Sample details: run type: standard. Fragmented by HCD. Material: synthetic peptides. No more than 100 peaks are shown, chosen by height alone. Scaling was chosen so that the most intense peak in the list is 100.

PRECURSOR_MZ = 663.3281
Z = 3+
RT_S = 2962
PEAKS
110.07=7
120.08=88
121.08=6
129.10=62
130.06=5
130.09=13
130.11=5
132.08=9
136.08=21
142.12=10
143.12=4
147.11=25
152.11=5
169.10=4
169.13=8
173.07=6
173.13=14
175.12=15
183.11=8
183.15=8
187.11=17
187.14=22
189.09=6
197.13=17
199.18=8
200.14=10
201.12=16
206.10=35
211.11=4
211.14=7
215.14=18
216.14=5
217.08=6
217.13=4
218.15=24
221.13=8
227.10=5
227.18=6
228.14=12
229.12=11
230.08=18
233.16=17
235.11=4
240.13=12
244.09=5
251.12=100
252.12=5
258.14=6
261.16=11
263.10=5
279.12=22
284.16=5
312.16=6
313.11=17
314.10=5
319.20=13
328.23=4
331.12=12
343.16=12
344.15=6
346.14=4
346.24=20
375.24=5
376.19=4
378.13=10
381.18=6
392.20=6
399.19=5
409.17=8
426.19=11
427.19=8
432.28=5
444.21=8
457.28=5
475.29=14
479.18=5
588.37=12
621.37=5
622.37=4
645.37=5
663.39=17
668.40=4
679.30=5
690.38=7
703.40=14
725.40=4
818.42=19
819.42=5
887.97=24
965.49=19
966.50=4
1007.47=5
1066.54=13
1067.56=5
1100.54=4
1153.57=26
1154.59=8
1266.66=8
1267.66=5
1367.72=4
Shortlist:
* MFLNDTLSTFDDLEKAK [very strong, 99%]
PTMs: none
Bond coverage: 14 of 16
Order not fixed by the main ion series: M1-F2, N4-D5
Annotated peaks: 147.11 y1, 218.15 y2, 346.24 y3, 475.29 y4, 588.37 y5, 703.40 y6, 818.42 y7, 965.49 y8, 1066.54 y9, 1153.57 y10, 1266.66 y11, 1367.72 y12, 279.12 b2, 392.20 b3, 129.10 y1-18, 130.09 y1-17, 200.14 y2-18, 201.12 y2-17, 328.23 y3-18, 457.28 y4-18, 251.12 a2, 313.11 internal-NDT-18, 331.12 internal-NDT, 343.16 internal-LND, 344.15 internal-DDL, 378.13 internal-FDD, 444.21 internal-LNDT, 479.18 internal-TFDD, 120.08 imm(F), 121.08 imm(F) M+1, 130.11 y1-18 M+1, 252.12 a2 M+1, 819.42 y7 M+1, 966.50 y8 M+1, 1267.66 y11 M+1